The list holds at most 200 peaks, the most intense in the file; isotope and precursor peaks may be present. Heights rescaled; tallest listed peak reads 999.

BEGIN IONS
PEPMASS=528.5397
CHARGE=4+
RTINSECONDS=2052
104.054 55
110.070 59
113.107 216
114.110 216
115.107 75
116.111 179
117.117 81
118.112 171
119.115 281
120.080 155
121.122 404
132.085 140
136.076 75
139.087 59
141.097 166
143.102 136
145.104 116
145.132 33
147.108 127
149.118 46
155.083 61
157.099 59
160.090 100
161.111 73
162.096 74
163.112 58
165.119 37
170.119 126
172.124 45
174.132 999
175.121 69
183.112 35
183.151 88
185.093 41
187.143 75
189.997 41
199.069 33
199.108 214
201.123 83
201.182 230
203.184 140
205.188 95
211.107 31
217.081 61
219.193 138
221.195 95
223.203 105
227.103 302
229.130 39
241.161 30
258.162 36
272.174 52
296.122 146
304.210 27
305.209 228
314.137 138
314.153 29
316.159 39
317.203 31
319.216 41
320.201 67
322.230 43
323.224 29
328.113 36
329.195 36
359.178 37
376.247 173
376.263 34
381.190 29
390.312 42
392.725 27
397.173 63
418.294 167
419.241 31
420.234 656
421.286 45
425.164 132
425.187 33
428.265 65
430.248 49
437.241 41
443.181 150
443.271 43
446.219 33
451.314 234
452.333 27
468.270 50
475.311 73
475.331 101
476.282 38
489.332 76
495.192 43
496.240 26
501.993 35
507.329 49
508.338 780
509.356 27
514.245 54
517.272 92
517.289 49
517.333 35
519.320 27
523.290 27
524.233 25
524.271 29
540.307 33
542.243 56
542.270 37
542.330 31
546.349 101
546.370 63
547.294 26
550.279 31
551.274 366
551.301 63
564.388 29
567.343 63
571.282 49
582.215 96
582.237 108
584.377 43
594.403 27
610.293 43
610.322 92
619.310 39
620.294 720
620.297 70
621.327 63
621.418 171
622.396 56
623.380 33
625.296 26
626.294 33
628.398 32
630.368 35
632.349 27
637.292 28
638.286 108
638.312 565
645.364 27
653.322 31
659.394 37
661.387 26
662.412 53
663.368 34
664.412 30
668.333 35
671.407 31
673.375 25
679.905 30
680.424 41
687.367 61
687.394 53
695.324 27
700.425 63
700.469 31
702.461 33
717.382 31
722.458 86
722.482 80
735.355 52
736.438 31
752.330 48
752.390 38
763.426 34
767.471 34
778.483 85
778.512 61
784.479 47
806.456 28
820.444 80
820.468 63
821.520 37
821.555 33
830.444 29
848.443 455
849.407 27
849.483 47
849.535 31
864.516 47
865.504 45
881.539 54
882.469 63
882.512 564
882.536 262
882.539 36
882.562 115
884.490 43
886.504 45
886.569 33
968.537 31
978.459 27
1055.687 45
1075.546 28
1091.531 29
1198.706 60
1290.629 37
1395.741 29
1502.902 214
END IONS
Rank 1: (+304.21)-DMSPLPESEVTLGK(+304.21) (0.99)
Modifications: an iTRAQ 8-plex tag on the N-terminus and an iTRAQ 8-plex tag on K14; Elemental formula: C78[13C]14H155N21[15N]2O30S; Calculated mass: 2110.1441 Da; Precursor mass error: -6.8 ppm; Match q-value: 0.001; Protein: Microtubule-associated protein 4 (Map4, P27546); Position in protein: 473-486; Organism: Mus musculus; Precursor neutral mass: 2110.130 Da; Order not fixed by the main ion series: P6-E9
Peak annotations:
104.054: immonium M
113.107: reporter
114.110: reporter
115.107: reporter
116.111: reporter
117.117: reporter
118.112: reporter
119.115: reporter
121.122: reporter
305.209: tag ion
420.234: b1
451.314: y1
508.338: y2
523.290: a2
542.243: internal-PESEV
551.274: b2
610.322: a3
620.297: b3-H2O
621.418: y3
632.349: y9(2+)
638.312: b3
722.458: y4
735.355: b4
820.444: a5
821.520: y5
830.444: b5-H2O
848.443: b5
1290.629: b9

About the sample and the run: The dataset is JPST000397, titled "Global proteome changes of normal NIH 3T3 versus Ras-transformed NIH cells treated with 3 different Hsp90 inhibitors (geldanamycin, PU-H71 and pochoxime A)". Organism(s): Mus musculus. Experimental condition: material: cultured fibroblast cells; time: 24 h treatment; medium: DMEM with 10% fetal bovine serum; mixed in run: normal NIH-3T3 and Ras-transformed NIH-3T3 cells treated with vehicle (DMSO), geldanamycin, PU-H71 or pochoxime A. The proteins were cleaved with trypsin. Data were collected on TripleTOF 5600.